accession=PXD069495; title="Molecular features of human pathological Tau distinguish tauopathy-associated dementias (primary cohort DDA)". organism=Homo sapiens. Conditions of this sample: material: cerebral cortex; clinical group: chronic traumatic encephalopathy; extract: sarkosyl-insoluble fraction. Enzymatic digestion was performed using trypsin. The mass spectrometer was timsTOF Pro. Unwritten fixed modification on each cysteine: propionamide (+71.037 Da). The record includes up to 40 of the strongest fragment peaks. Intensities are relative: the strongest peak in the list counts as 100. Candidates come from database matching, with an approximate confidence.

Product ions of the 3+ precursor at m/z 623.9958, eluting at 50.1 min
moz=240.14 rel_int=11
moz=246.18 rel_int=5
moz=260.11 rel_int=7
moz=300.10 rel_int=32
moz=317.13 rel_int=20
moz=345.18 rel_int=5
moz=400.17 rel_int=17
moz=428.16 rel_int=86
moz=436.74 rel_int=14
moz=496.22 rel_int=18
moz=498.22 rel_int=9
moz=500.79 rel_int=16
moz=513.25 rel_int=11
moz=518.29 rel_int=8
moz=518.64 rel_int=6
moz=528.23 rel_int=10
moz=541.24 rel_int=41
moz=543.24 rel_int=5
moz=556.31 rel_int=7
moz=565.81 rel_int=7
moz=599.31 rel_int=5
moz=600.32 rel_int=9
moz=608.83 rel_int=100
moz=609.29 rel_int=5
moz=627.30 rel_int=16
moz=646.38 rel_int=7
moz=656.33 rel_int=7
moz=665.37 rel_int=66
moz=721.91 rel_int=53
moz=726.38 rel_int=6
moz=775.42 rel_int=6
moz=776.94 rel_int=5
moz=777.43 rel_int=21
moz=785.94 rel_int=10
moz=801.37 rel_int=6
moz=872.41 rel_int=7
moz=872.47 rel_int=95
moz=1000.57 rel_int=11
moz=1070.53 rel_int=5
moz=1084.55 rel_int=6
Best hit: [Glu->pyro-Glu]-EGMQLISEKPETEAVVK
Certainty: 75%
Measured neutral mass: 1868.966 Da
Explained peaks: y_2 246.18, b_3 300.10, GMQ internal 317.13, SEK internal 345.18, a_4 400.17, b_4 428.16, y_8 2+ 436.74, y_9 2+ 500.79, a_5 513.25, PETEA internal 528.23, b_5 541.24, y_10-H2O 2+ 556.31, y_11-NH3 2+ 600.32, y_11 2+ 608.83, PETEAV internal 627.30, y_6 646.38, y_12 2+ 665.37, y_13 2+ 721.91, y_7 775.42, y_14-H2O 2+ 776.94, y_14-NH3 2+ 777.43, y_14 2+ 785.94, y_8 872.47, y_9 1000.57